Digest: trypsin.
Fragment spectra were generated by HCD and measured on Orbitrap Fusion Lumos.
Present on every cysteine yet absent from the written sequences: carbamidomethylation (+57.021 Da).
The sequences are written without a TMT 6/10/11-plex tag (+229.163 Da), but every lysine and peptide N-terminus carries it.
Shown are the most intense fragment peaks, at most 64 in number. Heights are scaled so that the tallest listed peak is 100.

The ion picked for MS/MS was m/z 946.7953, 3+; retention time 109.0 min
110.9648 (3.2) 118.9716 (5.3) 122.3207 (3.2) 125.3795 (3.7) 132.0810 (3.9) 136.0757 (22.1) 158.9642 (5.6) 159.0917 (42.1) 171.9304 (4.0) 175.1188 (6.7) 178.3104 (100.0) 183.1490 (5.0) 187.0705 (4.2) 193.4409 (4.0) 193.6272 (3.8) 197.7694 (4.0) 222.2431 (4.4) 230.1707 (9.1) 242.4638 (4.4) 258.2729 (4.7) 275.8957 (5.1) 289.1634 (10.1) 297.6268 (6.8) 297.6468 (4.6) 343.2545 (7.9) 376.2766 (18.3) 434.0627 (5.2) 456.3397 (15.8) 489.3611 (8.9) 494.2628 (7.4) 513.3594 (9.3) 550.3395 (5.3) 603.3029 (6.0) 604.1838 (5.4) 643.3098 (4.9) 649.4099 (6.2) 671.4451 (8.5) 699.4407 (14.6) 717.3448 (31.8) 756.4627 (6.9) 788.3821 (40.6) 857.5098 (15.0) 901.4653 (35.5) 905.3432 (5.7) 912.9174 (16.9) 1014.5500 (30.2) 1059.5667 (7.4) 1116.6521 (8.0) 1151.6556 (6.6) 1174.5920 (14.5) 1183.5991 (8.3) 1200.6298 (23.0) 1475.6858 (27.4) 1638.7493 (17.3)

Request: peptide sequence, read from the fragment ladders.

The neutral mass calculated from the precursor m/z 946.7953 and charge 3+ is 2837.364 Da.

y ions: C-terminus first, starting mass water plus a proton (19.018):
y1 175.1188: +156.1010 = R
y2 289.1634: +114.0446 = N
y4 603.3029: +314.1395 = maybe Q + W; order not shown
y5 717.3448: +114.0419 = N
y6 788.3821: +71.0373 = A
y7 901.4653: +113.0832 = L/I
y8 1014.5500: +113.0847 = L/I
y9 1200.6298: +186.0798 = W
Difference between MH+ and the last y ion: 1637.74 = a gap, left open

b-ion series, N-terminus onward, starting at 1.007 (a proton):
b1 343.2545: +342.2472 = L/I with the terminal +229.16
b2 456.3397: +113.0852 = L/I
b3 513.3594: +57.0197 = G
b4 699.4407: +186.0813 = W
b5 756.4627: +57.0220 = G
b6 857.5098: +101.0471 = T
b8 1059.5667: +202.0569 = maybe D + S; order not shown
b9 1174.5920: +115.0253 = D
b 1475.6858: +301.0938 = maybe D + W; order not shown
b 1638.7493: +163.0635 = Y

These singly charged ions give only part of the sequence: LLGWGT[202.0569]D[301.0938]YWLLAN[314.1395]NR. L = Leu or Ile.

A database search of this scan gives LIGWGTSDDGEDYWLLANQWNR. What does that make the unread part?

The gap of 202.0569 is SD, calculated 202.059.
The gap of 301.0938 is GED, calculated 301.091.
The gap of 314.1395 is QW, calculated 314.138.
Peptide mass: 2837.361 Da (calculated).

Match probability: 99%
Peak annotations: 136.0757 (Y immonium), 159.0917 (W immonium), 175.1188 (y1), 187.0705 (int. GE), 230.1707 (tag ion), 289.1634 (y2), 343.2545 (b1), 456.3397 (b2), 513.3594 (b3), 603.3029 (y4), 671.4451 (a4), 699.4407 (b4), 717.3448 (y5), 756.4627 (b5), 788.3821 (y6), 857.5098 (b6), 901.4653 (y7), 1014.5500 (y8), 1059.5667 (b8), 1174.5920 (b9), 1183.5991 (y9-NH3), 1200.6298 (y9), 1475.6858 (b12), 1638.7493 (b13)